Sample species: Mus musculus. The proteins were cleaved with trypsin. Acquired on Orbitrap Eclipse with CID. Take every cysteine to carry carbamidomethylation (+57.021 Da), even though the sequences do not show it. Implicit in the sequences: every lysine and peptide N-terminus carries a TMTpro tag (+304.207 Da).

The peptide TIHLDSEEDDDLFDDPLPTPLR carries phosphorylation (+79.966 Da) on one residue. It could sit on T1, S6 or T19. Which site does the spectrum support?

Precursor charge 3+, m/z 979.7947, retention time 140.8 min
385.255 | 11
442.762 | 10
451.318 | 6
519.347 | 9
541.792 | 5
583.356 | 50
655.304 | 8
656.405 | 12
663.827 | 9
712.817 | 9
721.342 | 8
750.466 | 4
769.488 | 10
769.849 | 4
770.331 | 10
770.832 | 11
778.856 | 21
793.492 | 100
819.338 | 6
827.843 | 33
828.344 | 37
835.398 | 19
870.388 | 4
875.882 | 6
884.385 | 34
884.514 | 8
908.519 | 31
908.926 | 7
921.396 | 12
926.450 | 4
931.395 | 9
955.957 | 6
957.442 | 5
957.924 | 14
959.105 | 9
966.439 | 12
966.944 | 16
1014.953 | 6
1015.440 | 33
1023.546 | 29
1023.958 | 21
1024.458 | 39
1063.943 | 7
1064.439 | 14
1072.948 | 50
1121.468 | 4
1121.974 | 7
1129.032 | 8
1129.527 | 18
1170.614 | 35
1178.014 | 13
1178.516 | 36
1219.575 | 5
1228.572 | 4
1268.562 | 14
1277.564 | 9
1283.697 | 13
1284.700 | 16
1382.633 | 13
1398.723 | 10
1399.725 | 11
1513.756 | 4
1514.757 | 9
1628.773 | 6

It sits on S6: TIHLDS[Phospho]EEDDDLFDDPLPTPLR. The signal assigned to b5 2+ at 442.762, b3 at 656.405 and b4 at 769.488 is compatible with S6 and not with T1. On the basis of y5 at 583.356, y7 at 793.492 and b15 2+ at 1072.948, the site that fits is S6, not T19.

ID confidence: 99%
What each peak is: {"385.255": "y3", "442.762": "b5 2+", "519.347": "b2", "541.792": "b7-H3PO4 2+", "583.356": "y5", "655.304": "b8 2+", "656.405": "b3", "663.827": "b9-H3PO4 2+", "712.817": "b9 2+", "721.342": "b10-H3PO4 2+", "769.488": "b4", "770.331": "b10 2+", "770.832": "b10 2+ M+1", "778.856": "b11-H3PO4 2+", "793.492": "y7", "827.843": "b11 2+", "828.344": "b11 2+ M+1", "835.398": "b12-H3PO4 2+", "884.385": "b12 2+", "884.514": "b5", "908.519": "y8", "908.926": "b13-H3PO4 2+", "957.924": "b13 2+", "966.439": "b14-H3PO4 2+", "966.944": "b14-H3PO4 2+ M+1", "1015.440": "b14 2+", "1023.546": "y9", "1023.958": "b15-H3PO4 2+", "1024.458": "b15-H3PO4 2+ M+1", "1063.943": "b15-H2O 2+", "1064.439": "b15-H2O 2+ M+1", "1072.948": "b15 2+", "1121.468": "b16 2+", "1121.974": "b16 2+ M+1", "1129.032": "b17-H3PO4 2+", "1129.527": "b17-H3PO4 2+ M+1", "1170.614": "y10", "1178.014": "b17 2+", "1283.697": "y11", "1284.700": "y11 M+1", "1398.723": "y12", "1399.725": "y12 M+1", "1513.756": "y13", "1628.773": "y14"}